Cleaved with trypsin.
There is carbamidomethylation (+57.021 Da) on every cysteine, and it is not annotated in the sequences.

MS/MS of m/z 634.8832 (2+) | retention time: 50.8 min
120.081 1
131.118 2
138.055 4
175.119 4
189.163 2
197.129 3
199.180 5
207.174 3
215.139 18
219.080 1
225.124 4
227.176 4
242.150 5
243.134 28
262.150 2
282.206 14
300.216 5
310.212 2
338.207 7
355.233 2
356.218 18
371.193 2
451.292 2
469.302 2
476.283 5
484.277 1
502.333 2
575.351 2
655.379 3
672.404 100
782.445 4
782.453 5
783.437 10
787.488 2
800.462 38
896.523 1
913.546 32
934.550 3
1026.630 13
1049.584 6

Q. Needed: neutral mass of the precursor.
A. 1267.752 Da; that is (m/z − 1.00728) times 2.

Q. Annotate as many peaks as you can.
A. y(1) (175.12); y(2) (262.15); y(4) (476.28); y(5) (575.35); y(6) (672.40); y(7) (800.46); y(8) (913.55); y(9) (1026.63); b(2) (243.13); b(3) (356.22); b(4) (469.30); y(6)-NH3 (655.38); y(7)-H2O (782.45); y(7)-NH3 (783.44); y(8)-NH3 (896.52); b(2)-H2O (225.12); b(3)-H2O (338.21); b(4)-H2O (451.29); a(2) (215.14); int PV (197.13); int LL-CO (199.18); int LL (227.18); int LQ (242.15); int LLQ (355.23)

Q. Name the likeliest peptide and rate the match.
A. ELLLQPVTISR (near certain)

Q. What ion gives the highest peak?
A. m/z: 672.404 | Ion: y(6) | Description: the last 6 residues (PVTISR), charge 1+

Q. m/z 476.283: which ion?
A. m/z 476.283 is assigned as y(4), that is, the last 4 residues (TISR), charge 1+.

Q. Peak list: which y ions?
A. y1, y2, y4, y5, y6, y7, y8 and y9.